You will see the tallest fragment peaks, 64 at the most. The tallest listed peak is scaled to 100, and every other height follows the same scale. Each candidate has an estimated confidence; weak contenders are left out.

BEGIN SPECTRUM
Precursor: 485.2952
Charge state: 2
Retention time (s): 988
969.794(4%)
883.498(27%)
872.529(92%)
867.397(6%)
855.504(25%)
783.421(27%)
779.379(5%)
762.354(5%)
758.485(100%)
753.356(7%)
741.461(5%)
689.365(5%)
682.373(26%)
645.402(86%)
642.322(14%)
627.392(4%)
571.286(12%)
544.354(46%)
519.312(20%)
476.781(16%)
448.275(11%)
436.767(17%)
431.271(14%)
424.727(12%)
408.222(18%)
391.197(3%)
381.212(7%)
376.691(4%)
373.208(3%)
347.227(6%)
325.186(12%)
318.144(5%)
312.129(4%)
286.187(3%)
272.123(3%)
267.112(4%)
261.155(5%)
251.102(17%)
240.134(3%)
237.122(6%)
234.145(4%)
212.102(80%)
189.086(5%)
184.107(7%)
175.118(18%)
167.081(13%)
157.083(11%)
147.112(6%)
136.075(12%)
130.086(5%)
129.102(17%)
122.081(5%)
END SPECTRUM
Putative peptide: PNLTLQKR
How sure: 0.99
Also possible: n/a
PTMs: none | Formula: C42H76N14O12 | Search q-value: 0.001 | Protein: Ribosomal protein L19 (SS50377_15561, V6LUS5) | Position in protein: 2-9 | Organism: Spironucleus salmonicida | Neutral mass: 968.576 Da | Residues whose order the peaks leave open: Q6-K7
Peaks accounted for:
175.118  y1
184.107  a2
212.102  b2
286.187  y2-NH3
325.186  b3
408.222  b4-H2O
431.271  y3
436.767  y7²⁺
476.781  precursor-NH3²⁺
544.354  y4
627.392  y5-H2O
645.402  y5
741.461  y6-NH3
758.485  y6
855.504  y7-NH3
872.529  y7

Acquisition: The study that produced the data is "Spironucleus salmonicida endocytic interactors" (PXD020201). Sample origin: Spironucleus salmonicida. The sample: extract: native anti-HA co-immunoprecipitation eluate. The proteins underwent trypsin digestion. Mass spectrometer used: Orbitrap Fusion Lumos.